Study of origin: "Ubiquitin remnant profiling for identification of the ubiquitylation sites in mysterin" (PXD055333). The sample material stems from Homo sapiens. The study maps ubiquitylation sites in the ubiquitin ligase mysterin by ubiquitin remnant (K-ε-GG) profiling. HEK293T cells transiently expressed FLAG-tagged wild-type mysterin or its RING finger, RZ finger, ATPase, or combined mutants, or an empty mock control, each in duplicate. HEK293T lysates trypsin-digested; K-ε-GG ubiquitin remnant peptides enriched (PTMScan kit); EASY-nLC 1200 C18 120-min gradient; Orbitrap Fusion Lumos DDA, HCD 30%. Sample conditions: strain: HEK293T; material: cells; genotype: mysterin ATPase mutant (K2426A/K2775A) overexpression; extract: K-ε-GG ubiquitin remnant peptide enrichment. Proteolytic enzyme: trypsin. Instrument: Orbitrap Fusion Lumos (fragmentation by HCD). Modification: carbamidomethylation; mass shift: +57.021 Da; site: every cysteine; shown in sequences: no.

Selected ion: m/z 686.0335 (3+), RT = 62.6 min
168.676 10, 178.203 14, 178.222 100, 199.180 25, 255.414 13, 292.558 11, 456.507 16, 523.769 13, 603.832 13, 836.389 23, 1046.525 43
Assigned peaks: a2 (199.180); y9 2+ (523.769); y7 (836.389); y9 (1046.525)
Top hit: IINAVEK(+114.04)QPLSSNMIER
Est. probability: 60%
Other contenders: nothing close
Neutral mass: 2055.079 Da